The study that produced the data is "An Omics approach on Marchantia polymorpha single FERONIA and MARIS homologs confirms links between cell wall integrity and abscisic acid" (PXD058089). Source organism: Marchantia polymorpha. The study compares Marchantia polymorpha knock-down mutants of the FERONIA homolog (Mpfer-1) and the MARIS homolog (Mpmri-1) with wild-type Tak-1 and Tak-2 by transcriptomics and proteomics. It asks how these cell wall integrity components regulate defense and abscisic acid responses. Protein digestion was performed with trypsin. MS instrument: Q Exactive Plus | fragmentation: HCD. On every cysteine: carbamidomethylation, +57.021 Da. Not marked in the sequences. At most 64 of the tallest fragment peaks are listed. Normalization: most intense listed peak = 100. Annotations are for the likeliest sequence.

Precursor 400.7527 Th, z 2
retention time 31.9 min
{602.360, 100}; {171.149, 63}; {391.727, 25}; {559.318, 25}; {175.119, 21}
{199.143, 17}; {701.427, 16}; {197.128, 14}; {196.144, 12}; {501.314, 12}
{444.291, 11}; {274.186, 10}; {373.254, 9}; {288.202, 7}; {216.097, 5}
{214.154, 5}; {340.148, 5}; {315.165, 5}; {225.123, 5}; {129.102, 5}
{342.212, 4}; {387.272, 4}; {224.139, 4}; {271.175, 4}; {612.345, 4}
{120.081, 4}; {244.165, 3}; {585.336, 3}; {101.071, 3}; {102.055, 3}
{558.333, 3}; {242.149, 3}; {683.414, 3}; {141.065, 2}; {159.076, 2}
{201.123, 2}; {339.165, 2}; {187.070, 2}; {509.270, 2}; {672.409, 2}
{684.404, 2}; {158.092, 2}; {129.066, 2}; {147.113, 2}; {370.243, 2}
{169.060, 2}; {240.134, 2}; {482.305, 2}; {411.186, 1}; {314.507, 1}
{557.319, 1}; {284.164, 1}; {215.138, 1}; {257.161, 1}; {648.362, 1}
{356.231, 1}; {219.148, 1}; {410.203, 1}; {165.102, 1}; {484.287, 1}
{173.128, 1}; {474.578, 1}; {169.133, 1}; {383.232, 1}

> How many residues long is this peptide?
The peptide has 7 residues.

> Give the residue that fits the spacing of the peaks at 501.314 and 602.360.
The residue matching the gap of 101.046 is threonine (T), residue mass 101.048.

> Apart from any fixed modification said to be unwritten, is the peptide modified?
None to report.

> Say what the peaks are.
602.36 is y5, 171.15 is a2, 175.12 is y1, 199.14 is b2, 701.43 is y6, 501.31 is y4, 288.20 is y2, 216.10 is internal TN, 315.17 is internal VTN, 342.21 is y6-H2O^2, 387.27 is y3, 271.18 is y2-NH3, 585.34 is y5-NH3, 683.41 is y6-H2O, 201.12 is internal VT, 684.40 is y6-NH3, 158.09 is y1-NH3, 370.24 is y3-NH3, 484.29 is y4-NH3, 173.13 is internal VT-CO

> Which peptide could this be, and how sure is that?
VVTNVIR
Confidence: 99%